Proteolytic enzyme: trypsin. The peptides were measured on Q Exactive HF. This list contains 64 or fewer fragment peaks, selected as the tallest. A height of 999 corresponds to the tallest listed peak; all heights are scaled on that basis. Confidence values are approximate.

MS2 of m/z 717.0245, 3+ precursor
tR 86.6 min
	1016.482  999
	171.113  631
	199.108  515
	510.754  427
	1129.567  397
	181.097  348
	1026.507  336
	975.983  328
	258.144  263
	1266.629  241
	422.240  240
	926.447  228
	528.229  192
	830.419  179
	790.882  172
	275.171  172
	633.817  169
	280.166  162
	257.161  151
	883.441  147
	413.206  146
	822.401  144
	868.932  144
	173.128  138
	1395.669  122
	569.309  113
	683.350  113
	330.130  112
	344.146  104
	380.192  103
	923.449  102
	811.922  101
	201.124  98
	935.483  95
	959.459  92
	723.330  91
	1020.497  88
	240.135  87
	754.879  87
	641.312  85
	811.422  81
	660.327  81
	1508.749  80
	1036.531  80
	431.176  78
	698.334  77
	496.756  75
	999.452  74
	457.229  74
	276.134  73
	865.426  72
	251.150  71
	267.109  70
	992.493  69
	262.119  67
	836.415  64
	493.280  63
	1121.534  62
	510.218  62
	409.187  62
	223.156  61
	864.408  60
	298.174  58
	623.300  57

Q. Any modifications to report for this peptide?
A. None.

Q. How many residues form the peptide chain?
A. It has 18 residues.

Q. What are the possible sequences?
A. {"PTVDDILEHIGEFNFFQK": "99%"}

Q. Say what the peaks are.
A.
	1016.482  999 y8
	171.113  631 a2
	199.108  515 b2
	510.754  427 b9^2+
	1129.567  397 y9
	181.097  348 b2-18
	1026.507  336 y17^2+
	975.983  328 y16^2+
	258.144  263 y2-17
	1266.629  241 y10
	422.240  240 y3
	926.447  228 y15^2+
	528.229  192 b5
	830.419  179 y6
	790.882  172 b14^2+
	275.171  172 y2
	633.817  169 y10^2+
	280.166  162 b3-18
	257.161  151 y2-18
	883.441  147 b8
	413.206  146 b4
	822.401  144 n/a
	868.932  144 y14^2+
	173.128  138 internal TV-28
	1395.669  122 y11
	569.309  113 y4
	683.350  113 y5
	330.130  112 internal VDD
	344.146  104 internal DDI
	380.192  103 internal LEH
	923.449  102 n/a
	811.922  101 y13^2+ isotope
	201.124  98 internal TV
	935.483  95 n/a
	959.459  92 y7
	723.330  91 n/a
	1020.497  88 b9
	240.135  87 n/a
	754.879  87 y12^2+
	641.312  85 b6
	811.422  81 y13^2+
	660.327  81 b12^2+
	1508.749  80 y12
	1036.531  80 n/a
	431.176  78 internal TVDD
	698.334  77 y11^2+
	496.756  75 n/a
	999.452  74 y8-17
	457.229  74 internal DDIL
	276.134  73 internal FQ
	865.426  72 b8-18
	251.150  71 internal HI
	267.109  70 internal EH
	992.493  69 n/a
	262.119  67 internal FN
	836.415  64 n/a
	493.280  63 n/a
	1121.534  62 n/a
	510.218  62 b5-18
	409.187  62 internal FNF
	223.156  61 internal HI-28
	864.408  60 n/a
	298.174  58 b3
	623.300  57 b6-18

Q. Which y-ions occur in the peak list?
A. y2, y3, y4, y5, y6, y7, y8, y9, y10, y11, y12, y13, y14, y15, y16 and y17.

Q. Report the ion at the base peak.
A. Ion y8 is the peak at m/z 1016.482: the last 8 residues (GEFNFFQK), charge 1+.